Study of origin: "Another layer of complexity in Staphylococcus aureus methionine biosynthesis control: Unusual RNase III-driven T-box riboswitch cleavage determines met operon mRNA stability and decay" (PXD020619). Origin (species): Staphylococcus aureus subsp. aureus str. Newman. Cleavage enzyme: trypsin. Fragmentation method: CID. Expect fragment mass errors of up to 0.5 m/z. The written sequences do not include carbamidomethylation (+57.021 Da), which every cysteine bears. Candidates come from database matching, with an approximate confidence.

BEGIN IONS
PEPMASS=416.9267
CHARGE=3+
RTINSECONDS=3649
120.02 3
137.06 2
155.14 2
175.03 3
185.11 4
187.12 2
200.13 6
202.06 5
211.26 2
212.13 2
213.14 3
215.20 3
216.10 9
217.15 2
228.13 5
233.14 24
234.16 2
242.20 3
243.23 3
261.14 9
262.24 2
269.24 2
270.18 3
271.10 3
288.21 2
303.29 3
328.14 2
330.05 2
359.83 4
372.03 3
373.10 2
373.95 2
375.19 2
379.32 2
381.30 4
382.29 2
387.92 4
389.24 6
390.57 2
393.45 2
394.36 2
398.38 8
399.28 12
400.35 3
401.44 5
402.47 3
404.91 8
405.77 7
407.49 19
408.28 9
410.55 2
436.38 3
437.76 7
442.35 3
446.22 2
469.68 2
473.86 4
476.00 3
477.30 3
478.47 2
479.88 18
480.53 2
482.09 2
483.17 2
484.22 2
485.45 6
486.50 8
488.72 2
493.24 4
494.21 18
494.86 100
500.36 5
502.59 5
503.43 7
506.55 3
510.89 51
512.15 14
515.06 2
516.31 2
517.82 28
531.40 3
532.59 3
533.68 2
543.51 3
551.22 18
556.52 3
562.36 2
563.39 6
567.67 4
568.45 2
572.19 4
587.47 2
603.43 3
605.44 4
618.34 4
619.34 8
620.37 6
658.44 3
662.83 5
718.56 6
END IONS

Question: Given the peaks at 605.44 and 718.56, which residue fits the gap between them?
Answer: The spacing comes out at 113.12. That corresponds to leucine or isoleucine (L/I), residue mass 113.08.

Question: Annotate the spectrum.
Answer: 155.14: y1, 233.14: a2, 261.14: b2, 479.88: b9^2, 494.86: y9^2, 551.22: y10^2, 605.44: y5, 718.56: y6

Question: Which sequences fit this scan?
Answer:
* FINGVLSNIK(+8.01)K(+8.01) (highly likely, 95%)